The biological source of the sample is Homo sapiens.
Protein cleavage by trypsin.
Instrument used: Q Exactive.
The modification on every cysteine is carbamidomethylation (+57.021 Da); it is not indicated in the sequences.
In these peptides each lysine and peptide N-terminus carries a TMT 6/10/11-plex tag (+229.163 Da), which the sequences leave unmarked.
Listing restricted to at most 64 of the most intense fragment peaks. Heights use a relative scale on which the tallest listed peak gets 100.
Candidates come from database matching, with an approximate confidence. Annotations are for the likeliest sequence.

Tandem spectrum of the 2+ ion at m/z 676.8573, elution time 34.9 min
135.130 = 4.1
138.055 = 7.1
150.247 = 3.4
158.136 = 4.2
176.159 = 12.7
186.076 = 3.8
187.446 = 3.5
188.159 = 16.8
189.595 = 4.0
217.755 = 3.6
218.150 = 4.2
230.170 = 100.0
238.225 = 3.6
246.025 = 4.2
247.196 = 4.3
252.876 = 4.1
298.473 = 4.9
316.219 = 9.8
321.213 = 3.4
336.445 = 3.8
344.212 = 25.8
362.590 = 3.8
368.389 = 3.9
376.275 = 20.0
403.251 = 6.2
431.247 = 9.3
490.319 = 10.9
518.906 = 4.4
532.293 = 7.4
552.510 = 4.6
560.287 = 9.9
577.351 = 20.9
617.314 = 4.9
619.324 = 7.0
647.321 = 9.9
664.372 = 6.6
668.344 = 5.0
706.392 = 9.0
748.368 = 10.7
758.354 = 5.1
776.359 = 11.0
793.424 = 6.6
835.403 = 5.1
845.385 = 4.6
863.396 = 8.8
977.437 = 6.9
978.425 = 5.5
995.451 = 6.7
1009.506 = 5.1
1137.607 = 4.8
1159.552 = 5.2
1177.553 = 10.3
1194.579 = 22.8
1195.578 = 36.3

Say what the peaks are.
376.28 y1 +K, 490.32 y2 +N, 577.35 y3 +S, 706.39 y4 +E, 793.42 y5 +S, 1009.51 y7 +SE, 344.21 b1 +N, 431.25 b2 +S, 560.29 b3 +E, 647.32 b4 +S, 776.36 b5 +E, 863.40 b6 +S, 977.44 b7 +N, 758.35 b5-H2O, 845.39 b6-H2O, 316.22 a1, 403.25 a2, 532.29 a3, 619.32 a4, 748.37 a5, 835.40 a6, 668.34 p-NH3^2, 230.17 tag ion

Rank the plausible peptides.
NSESESNK, probability 99%

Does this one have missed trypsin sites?
No missed sites.

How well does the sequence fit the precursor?
Calculation gives m/z 676.8565, hence an error of +1.1 ppm.

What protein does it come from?
Nuclear pore complex protein Nup50 (NUP50, Q9UKX7), residues 207 to 214.